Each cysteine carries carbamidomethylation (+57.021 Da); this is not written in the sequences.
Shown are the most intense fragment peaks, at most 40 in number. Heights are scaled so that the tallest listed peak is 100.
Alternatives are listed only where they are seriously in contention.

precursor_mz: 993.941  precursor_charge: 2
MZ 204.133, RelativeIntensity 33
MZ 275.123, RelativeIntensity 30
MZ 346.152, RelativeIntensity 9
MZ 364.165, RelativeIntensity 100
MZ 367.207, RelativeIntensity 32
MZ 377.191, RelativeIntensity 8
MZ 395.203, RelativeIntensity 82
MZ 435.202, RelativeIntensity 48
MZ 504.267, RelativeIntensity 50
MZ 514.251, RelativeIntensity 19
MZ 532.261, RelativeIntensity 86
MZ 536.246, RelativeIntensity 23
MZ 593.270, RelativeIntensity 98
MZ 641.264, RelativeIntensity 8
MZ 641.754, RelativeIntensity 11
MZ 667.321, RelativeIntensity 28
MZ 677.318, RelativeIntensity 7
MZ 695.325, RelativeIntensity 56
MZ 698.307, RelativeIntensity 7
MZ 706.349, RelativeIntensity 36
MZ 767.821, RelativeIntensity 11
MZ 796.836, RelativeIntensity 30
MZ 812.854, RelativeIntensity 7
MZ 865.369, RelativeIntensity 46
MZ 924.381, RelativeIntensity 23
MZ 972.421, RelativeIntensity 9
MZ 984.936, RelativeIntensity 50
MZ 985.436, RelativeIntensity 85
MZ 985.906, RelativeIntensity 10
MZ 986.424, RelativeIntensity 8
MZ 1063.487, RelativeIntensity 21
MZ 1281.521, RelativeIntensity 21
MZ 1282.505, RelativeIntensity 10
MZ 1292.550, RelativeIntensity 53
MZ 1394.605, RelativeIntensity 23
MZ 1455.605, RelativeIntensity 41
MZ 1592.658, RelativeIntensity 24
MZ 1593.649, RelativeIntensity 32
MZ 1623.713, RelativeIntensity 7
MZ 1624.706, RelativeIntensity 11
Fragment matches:
364.17  y3
593.27  y6
532.26  b5
985.44  parent-NH3^2+
395.20  b4
695.33  b6
1292.55  y13
984.94  parent-H2O^2+
504.27  a5
435.20  y4
865.37  y16^2+
1455.61  y14
706.35  y7
204.13  y2
367.21  a4
1593.65  y15 M+1
796.84  y15^2+
275.12  int. HH
1592.66  y15
1394.61  b13
924.38  b9
536.25  y5
1281.52  b12
1063.49  y10
514.25  b5-H2O
1624.71  b16 M+1
346.15  y3-H2O
641.26  b12^2+
377.19  b4-H2O
1623.71  b16
677.32  b6-H2O
Candidates:
1. TGVHHYGGDNNELGTACGK: secure
Modified residues: only the fixed ones; Molecular formula: C81H123N27O30S; Intensity explained: 92%; Backbone bonds with an ion: 11 of 18; Protein match: Large ribosomal subunit protein eL30 (TRIADDRAFT_64110, B3S295); Order not fixed by the main ion series: T1-V3, G7-D9, N10-E12, G18-K19

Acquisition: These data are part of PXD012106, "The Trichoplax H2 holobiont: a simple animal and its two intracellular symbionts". The sample material stems from Trichoplax sp. H2. Sample conditions: material: whole animals. The protease here was trypsin. Mass spectrometer: Q Exactive. Fragmentation method: HCD.